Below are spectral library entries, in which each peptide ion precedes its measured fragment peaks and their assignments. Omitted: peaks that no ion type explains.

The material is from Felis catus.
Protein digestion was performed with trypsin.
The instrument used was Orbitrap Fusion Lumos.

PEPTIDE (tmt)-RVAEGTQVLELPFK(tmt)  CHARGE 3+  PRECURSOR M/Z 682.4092
```text
- 101.0709 / 0.02 immonium Q
- 230.1700 / 0.15 cleaved tag
- 243.1336 / 0.06 LE internal
- 310.7021 / 0.18 y3++
- 376.2758 / 0.40 y1
- 477.2714 / 0.05 b7-H2O++
- 486.2773 / 0.57 b7++
- 523.3444 / 0.21 y2
- 535.8121 / 0.56 b8++
- 592.3537 / 0.46 b9++
- 620.3970 / 1.00 y3
- 656.8754 / 0.72 b10++
- 685.4205 / 0.05 b4
- 713.4177 / 0.10 b11++
- 733.4796 / 0.14 y4
- 843.4858 / 0.05 b6
- 862.5248 / 0.12 y5
- 943.5472 / 0.07 a7
- 971.5458 / 0.17 b7
- 975.6061 / 0.10 y6
- 1042.6210 / 0.09 a8
- 1070.6134 / 0.12 b8
- 1183.6952 / 0.05 b9
- 1312.7399 / 0.20 b10
- 1425.8214 / 0.05 b11
```
Confidence: 0.99

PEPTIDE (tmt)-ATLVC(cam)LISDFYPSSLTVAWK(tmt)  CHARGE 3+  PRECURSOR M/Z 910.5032
```text
- 120.0806 / 0.65 immonium F
- 133.0429 / 0.14 immonium C(cam)
- 136.0754 / 0.40 immonium Y
- 159.0913 / 0.16 immonium W
- 230.1701 / 0.73 cleaved tag
- 376.2758 / 1.00 y1
- 515.3399 / 0.21 b3
- 562.3543 / 0.37 y2
- 614.4083 / 0.42 b4
- 633.3919 / 0.46 y3
- 774.4374 / 0.52 b5
- 833.5114 / 0.21 y5
- 887.5227 / 0.63 b6
- 1202.6608 / 0.46 b9
- 1217.7069 / 0.27 y9
- 1349.7307 / 0.19 b10
```
Confidence: 0.99

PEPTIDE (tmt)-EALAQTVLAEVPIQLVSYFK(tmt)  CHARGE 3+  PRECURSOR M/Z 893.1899
```text
- 120.0804 / 0.19 immonium F
- 136.0756 / 0.14 immonium Y
- 183.1486 / 0.15 PI-CO internal
- 185.1281 / 0.20 AL internal
- 211.1440 / 0.19 PI internal
- 230.1700 / 0.62 cleaved tag
- 339.2027 / 0.48 PIQ internal
- 376.2755 / 0.75 y1
- 413.2373 / 1.00 VLAE internal
- 452.2836 / 0.26 PIQL internal
- 523.3458 / 0.49 y2
- 543.3337 / 0.34 b3
- 614.3730 / 0.42 b4
- 686.4062 / 0.34 y3
- 742.4275 / 0.56 b5
- 773.4395 / 0.82 y4
- 825.4678 / 0.40 b6-H2O
- 843.4754 / 0.56 b6
- 872.5058 / 0.40 y5
- 924.5356 / 0.27 b7-H2O
- 942.5480 / 0.56 b7
- 985.5947 / 0.36 y6
- 1055.6255 / 0.28 b8
- 1126.6687 / 0.25 b9
- 1255.7136 / 0.28 b10
- 1323.7826 / 0.54 y9
```
Confidence: 0.99

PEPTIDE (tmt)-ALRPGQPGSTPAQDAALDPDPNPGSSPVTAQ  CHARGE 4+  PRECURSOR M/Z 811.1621
```text
- 101.0708 / 0.07 immonium Q
- 147.0760 / 0.27 y1
- 197.1282 / 0.07 PV internal
- 212.1023 / 0.17 PN internal
- 213.0865 / 0.12 DP internal
- 218.1133 / 0.13 y2
- 230.1695 / 0.22 cleaved tag
- 244.0926 / 0.12 QD internal
- 297.1550 / 0.07 PAQ internal
- 319.1605 / 0.10 y3
- 412.1826 / 0.17 PAQD internal
- 426.7652 / 0.09 b6++
- 515.2808 / 0.15 y5
- 525.2649 / 0.08 PGSSPV internal
- 547.3186 / 0.09 b9++
- 588.8361 / 0.19 b10-H2O++
- 597.8423 / 0.97 b10++
- 681.8866 / 0.64 b12++
- 745.9160 / 0.27 b13++
- 803.4291 / 1.00 b14++
- 838.9460 / 0.50 b15++
- 843.4176 / 0.22 y9
- 852.5300 / 0.12 b6
- 874.4636 / 0.47 b16++
- 931.0070 / 0.10 b17++
- 988.5195 / 0.78 b18++
- 1094.5557 / 0.10 b20++
- 1194.6768 / 0.11 b10
```
Confidence: 0.99

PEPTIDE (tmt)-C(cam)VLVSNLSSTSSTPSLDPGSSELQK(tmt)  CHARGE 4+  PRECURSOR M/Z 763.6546
```text
- 155.0812 / 0.09 PG internal
- 167.0811 / 0.06 PS-H2O internal
- 185.0915 / 0.14 PS internal
- 202.0817 / 0.11 SN internal
- 224.1025 / 0.06 PGS-H2O internal
- 230.1701 / 0.27 cleaved tag
- 242.1136 / 0.11 PGS internal
- 376.2757 / 0.79 y1
- 390.2013 / 0.09 b1
- 413.2032 / 0.64 PSLD internal
- 458.1891 / 0.09 PGSSE internal
- 487.3082 / 0.16 y2-NH3
- 489.2693 / 0.23 b2
- 504.3345 / 1.00 y2
- 528.7983 / 0.11 y8-H2O++
- 537.8038 / 0.34 y8++
- 602.3533 / 0.75 b3
- 617.4185 / 0.59 y3
- 701.4218 / 0.85 b4
- 728.4500 / 0.07 y4-H2O
- 743.9014 / 0.16 y12++
- 746.4620 / 0.16 y4
- 770.4457 / 0.18 b5-H2O
- 788.4536 / 0.37 b5
- 833.4926 / 0.28 y5
- 874.5027 / 0.07 a6
- 884.4866 / 0.19 b6-H2O
- 902.4963 / 0.94 b6
- 920.5229 / 0.13 y6
- 977.5475 / 0.15 y7
- 1015.5803 / 0.30 b7
- 1056.5867 / 0.08 y8-H2O
- 1057.5758 / 0.07 y8-NH3
- 1074.5991 / 0.93 y8
- 1102.6135 / 0.25 b8
- 1171.6322 / 0.12 b9-H2O
- 1377.7251 / 0.10 b11
```
Confidence: 0.99